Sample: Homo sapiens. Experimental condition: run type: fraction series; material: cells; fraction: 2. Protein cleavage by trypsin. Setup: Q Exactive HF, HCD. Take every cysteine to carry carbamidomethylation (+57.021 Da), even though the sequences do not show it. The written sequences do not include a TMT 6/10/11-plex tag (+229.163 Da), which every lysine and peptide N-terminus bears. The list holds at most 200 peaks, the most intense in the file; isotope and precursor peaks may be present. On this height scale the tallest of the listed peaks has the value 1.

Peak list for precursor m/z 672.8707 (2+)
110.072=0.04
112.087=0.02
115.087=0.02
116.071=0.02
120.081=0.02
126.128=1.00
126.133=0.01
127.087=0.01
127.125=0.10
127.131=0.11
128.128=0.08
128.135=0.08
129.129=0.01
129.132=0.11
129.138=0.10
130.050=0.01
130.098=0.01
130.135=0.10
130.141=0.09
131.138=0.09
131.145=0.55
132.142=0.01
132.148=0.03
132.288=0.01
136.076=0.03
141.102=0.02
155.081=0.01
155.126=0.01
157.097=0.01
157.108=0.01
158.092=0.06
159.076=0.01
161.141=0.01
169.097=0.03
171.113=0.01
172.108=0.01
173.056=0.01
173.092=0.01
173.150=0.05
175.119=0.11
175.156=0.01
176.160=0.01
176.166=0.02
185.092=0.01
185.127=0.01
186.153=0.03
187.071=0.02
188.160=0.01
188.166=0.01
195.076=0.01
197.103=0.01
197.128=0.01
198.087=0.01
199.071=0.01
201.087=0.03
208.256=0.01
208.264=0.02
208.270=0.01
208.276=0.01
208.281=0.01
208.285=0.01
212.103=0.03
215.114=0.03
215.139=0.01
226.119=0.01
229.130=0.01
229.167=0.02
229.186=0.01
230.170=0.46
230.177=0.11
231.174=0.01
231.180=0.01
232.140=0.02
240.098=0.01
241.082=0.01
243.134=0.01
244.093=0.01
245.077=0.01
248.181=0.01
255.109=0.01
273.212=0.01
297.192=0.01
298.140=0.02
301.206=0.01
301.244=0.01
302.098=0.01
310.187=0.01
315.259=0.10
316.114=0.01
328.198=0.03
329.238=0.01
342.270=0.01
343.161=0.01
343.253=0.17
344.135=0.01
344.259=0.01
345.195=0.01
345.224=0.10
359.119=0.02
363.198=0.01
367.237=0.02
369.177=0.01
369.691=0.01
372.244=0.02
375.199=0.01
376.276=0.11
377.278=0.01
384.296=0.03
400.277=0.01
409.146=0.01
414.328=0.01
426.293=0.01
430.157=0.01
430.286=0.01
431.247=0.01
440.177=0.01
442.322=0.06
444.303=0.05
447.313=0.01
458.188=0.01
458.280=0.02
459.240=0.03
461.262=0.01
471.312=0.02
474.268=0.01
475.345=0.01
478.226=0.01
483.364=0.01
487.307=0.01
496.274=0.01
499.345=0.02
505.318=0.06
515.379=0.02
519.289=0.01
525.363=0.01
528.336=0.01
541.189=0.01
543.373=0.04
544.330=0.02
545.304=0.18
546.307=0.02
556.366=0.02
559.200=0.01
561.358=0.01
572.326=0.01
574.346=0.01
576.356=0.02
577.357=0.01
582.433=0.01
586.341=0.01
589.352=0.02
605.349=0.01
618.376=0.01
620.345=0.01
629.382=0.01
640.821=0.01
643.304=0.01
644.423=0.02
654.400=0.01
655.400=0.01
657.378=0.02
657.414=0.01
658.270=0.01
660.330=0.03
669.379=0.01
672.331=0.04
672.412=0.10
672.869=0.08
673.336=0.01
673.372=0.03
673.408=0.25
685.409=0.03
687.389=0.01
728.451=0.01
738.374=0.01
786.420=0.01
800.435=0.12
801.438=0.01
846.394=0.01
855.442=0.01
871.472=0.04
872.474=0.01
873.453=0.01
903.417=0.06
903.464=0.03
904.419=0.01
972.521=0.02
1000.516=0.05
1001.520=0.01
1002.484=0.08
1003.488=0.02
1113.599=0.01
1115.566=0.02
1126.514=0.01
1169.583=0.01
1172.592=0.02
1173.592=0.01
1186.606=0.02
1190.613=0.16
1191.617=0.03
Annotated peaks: y1 (175.119) | y2 (232.140) | y3 (345.224) | y4 (474.268) | y5 (545.304) | y6 (660.330) | y8 (846.394) | y9 (903.417) | y10 (1002.484) | b1 (343.253) | b2 (442.322) | b3 (499.345) | b4 (556.366) | b5 (685.409) | b6 (800.435) | b7 (871.472) | b8 (1000.516) | b9 (1113.599) | y1-H2O (157.108) | y1-NH3 (158.092) | y2-NH3 (215.114) | y3-NH3 (328.198) | y6-NH3 (643.304) | a1 (315.259) | a2 (414.328) | a5 (657.414) | a8 (972.521) | precursor 2+ (672.869) | int. GGE (244.093) | int. GED (302.098) | int. EDA (316.114) | int. VGGE (343.161) | int. GGED (359.119) | Imm-R-NH3 (112.087) | tag ion (230.170) | tag reporter (126.128) | tag reporter (126.133) | tag reporter (127.125) | tag reporter (127.131) | tag reporter (128.128) | tag reporter (128.135) | tag reporter (129.129) | tag reporter (129.132) | tag reporter (129.138) | tag reporter (130.135) | tag reporter (130.141) | tag reporter (131.138) | tag reporter (131.145) | tag reporter isotope (132.142) | tag reporter isotope (132.148) | tag ion isotope (231.174) | b1 isotope (344.259) | y5 isotope (546.307) | precursor 2+ isotope (673.372) | b6 isotope (801.438) | b7 isotope (872.474) | y9 isotope (904.419) | b8 isotope (1001.520) | y10 isotope (1003.488)
Putative IDs:
1) IVGGEDAELGR [0.99]
Mods: only the fixed ones
Formula: C54[13C]4H98N15[15N]O20
Theoretical neutral mass: 1343.7248 Da
Mass error: +1.5 ppm
Share of listed intensity explained: 65%
Cleavages seen: 10 of 10
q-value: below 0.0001
Residues whose order the peaks leave open: none